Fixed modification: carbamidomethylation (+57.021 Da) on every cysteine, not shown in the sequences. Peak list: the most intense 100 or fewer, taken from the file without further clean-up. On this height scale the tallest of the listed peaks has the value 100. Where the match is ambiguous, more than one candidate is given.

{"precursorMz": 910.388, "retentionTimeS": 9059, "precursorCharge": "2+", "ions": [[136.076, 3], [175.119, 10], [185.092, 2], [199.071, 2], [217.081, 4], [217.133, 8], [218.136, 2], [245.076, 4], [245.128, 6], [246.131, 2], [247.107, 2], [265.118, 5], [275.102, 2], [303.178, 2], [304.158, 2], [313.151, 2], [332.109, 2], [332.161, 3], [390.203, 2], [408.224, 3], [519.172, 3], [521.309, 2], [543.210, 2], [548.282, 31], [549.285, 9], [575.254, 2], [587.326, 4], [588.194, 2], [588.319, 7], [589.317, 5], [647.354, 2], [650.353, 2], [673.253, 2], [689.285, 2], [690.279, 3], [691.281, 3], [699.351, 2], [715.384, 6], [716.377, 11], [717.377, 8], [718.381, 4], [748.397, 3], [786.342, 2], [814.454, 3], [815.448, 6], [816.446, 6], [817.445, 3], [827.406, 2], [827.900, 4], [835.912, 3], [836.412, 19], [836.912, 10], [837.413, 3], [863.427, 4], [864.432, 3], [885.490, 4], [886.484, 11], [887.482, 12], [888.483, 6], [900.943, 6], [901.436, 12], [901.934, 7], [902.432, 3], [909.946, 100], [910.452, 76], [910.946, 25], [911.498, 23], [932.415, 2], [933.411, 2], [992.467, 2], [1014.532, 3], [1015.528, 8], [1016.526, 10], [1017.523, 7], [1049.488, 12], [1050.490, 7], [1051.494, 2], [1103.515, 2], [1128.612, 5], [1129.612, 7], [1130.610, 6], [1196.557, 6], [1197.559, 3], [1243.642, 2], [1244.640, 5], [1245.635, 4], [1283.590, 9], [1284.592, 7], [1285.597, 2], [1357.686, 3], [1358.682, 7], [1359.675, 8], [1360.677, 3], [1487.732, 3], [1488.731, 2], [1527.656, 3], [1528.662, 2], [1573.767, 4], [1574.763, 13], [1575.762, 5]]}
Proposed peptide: EYN(+0.98)ESFGEDTVPFER, 0.99
Modified residues: deamidation on N3
Calculated monoisotopic mass: 1818.7584 Da
Intensity explained: 19%
Cleavages seen: 11 of 14
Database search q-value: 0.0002
Marked peaks: [(548.282, "y4"), (1049.488, "y9"), (175.119, "y1"), (549.285, "y4 isotope"), (1283.590, "y11"), (1050.490, "y9 isotope"), (1284.592, "y11 isotope"), (1196.557, "y10"), (265.118, "a2"), (863.427, "y7"), (1197.559, "y10 isotope"), (748.397, "y6"), (519.172, "b4-H2O"), (1527.656, "y13"), (864.432, "y7 isotope"), (136.076, "imm Y"), (1285.597, "y11 2nd isotope"), (1528.662, "y13 isotope"), (992.467, "y8"), (304.158, "y2"), (1051.494, "y9 2nd isotope"), (647.354, "y5"), (332.109, "N(+0.98)ES internal"), (275.102, "b2-H2O")]

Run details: Conditions of this sample: organism: Synechococcus; treatment: uninfected. The protein sample was treated with trypsin for digestion. The instrument was Q Exactive, and the fragmentation method was HCD.